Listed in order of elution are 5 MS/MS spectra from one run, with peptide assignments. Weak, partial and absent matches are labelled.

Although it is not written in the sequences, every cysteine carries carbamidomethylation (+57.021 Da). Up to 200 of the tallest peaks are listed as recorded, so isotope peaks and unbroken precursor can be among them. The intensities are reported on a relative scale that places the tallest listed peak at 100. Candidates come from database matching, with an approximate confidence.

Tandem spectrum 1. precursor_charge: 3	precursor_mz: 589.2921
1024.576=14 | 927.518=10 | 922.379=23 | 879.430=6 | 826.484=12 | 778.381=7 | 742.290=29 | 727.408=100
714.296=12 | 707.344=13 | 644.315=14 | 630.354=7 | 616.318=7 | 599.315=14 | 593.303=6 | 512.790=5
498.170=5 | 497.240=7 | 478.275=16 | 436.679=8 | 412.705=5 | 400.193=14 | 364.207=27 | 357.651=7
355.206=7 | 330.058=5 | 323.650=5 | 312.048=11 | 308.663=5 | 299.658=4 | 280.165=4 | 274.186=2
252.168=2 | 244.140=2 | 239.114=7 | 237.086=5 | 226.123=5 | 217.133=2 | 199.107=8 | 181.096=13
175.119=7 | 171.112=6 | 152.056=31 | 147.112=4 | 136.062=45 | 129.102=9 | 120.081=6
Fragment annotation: 120.081: F immonium | 129.102: y1-H2O | 147.112: y1 | 171.112: int(PT-CO) | 181.096: int(PT-H2O) | 199.107: int(PT) | 244.140: b2 | 355.206: y6-H2O^2 | 364.207: y6^2 | 400.193: b4-H3PO4 | 497.240: b5-H3PO4 | 498.170: b4 | 512.790: y9^2 | 630.354: y5 | 644.315: b6-H3PO4 | 714.296: a6 | 727.408: y6 | 742.290: b6 | 826.484: y7 | 922.379: b8-H2O | 927.518: y8 | 1024.576: y9
Suggested sequence: SRSS[Phospho]PFPTVPTRPEK, 0.70; else SRS[Phospho]SPFPTVPTRPEK, 0.25
Protein: GATA zinc finger domain-containing protein 1 (GATAD1, Q8WUU5)

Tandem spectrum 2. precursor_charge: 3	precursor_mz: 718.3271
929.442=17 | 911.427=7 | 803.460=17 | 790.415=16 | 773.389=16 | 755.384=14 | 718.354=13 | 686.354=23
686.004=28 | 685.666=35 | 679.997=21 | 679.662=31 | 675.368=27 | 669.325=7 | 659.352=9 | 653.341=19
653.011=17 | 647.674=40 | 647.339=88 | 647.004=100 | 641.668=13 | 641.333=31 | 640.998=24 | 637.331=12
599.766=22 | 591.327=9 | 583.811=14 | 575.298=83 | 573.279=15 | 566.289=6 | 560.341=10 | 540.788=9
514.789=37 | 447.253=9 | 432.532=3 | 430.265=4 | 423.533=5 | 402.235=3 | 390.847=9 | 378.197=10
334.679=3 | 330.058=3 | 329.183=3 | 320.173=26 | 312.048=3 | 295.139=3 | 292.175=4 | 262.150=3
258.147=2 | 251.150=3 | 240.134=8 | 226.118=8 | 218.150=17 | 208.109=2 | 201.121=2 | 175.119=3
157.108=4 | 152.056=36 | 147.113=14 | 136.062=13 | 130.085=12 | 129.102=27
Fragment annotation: 129.102: y1-H2O | 130.085: y1-NH3 | 147.113: y1 | 201.121: y2-NH3 | 218.150: y2 | 292.175: a2 | 320.173: b2 | 329.183: y3-NH3 | 402.235: y7^2 | 447.253: y4 | 514.789: y9^2 | 560.341: y5 | 573.279: b5-H3PO4 | 675.368: y6 | 685.666: prec-H3PO4^3 | 686.004: prec-H3PO4^3+i | 773.389: b7-H3PO4 | 803.460: y7
Suggested sequence: RYPSS[Phospho]ISSS[Phospho]PQKDLTQAK, 0.45; else RYPS[Phospho]SISSS[Phospho]PQKDLTQAK, 0.25; else RYPSSIS[Phospho]SS[Phospho]PQKDLTQAK, 0.10; else RYPSS[Phospho]ISS[Phospho]SPQKDLTQAK, 0.05
Protein: Ubiquitin-associated protein 2-like (UBAP2L, Q14157)

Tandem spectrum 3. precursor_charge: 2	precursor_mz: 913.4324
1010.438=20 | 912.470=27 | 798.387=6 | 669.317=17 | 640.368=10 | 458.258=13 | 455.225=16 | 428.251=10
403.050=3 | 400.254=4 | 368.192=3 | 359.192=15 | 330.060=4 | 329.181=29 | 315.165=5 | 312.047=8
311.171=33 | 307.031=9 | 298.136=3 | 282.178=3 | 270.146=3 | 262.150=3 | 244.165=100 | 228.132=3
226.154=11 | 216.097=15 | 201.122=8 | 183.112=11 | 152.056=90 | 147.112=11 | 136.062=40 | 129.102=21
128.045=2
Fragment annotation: 129.102: y1-H2O | 147.112: y1 | 183.112: b2-H2O | 201.122: b2 | 216.097: int(SQ) | 226.154: y2-H2O | 228.132: int(QV) | 244.165: y2 | 311.171: b3-H2O | 315.165: int(SQV) | 329.181: b3 | 359.192: y3 | 400.254: a4 | 428.251: b4 | 458.258: y4 | 640.368: y6-H3PO4 | 798.387: b8-H2O | 1010.438: y9
Suggested sequence: LSQVSDSVSGQT[Phospho]VVDPK, 0.75; else LSQVSDSVS[Phospho]GQTVVDPK, 0.20
Protein: Pre-mRNA-processing factor 6 (PRPF6, O94906)

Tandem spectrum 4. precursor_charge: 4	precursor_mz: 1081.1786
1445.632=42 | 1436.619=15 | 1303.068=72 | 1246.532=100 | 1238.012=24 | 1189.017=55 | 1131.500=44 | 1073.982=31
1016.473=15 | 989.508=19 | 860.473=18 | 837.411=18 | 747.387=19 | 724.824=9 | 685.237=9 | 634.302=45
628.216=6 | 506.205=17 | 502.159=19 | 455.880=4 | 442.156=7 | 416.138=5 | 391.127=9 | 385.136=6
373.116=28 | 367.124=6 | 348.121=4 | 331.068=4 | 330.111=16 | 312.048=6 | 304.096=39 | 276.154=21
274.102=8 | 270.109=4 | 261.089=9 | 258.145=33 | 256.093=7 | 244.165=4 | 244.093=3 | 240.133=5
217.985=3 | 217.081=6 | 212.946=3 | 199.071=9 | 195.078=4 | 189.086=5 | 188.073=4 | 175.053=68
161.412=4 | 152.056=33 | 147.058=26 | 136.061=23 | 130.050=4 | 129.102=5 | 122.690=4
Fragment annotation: 129.102: y1-H2O | 258.145: y2-H2O | 261.089: b2 | 276.154: y2 | 330.111: b3-H2O | 348.121: b3 | 506.205: y4 | 634.302: y5 | 747.387: y6 | 860.473: y7 | 989.508: y8
Suggested sequence: MESEGGADDS[Phospho]VEEGDLLCDDDNEDQGDNQLELIKDDEK, 0.45; else MES[Phospho]EGGADDSVEEGDLLCDDDNEDQGDNQLELIKDDEK, 0.10

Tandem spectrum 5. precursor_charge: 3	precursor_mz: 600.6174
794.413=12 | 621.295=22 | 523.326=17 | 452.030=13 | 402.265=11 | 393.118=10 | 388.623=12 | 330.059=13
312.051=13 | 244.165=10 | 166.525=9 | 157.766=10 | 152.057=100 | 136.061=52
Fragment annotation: 244.165: y2 | 393.118: b3 | 523.326: y5-H3PO4 | 621.295: y5
Suggested sequence: S[Phospho]PQQTVPYVVPLS[Phospho]PK, 0.50; else SPQQT[Phospho]VPYVVPLS[Phospho]PK, 0.05; else SPQQTVPY[Phospho]VVPLS[Phospho]PK, 0.05

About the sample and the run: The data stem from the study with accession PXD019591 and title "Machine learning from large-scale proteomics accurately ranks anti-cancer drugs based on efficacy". Taxonomy: Homo sapiens. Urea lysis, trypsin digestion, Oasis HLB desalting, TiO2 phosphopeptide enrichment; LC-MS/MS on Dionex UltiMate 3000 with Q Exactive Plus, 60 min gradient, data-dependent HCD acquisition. Experimental condition: material: cancer cell line. Protease: trypsin. What were the spectra measured on? Q Exactive Plus.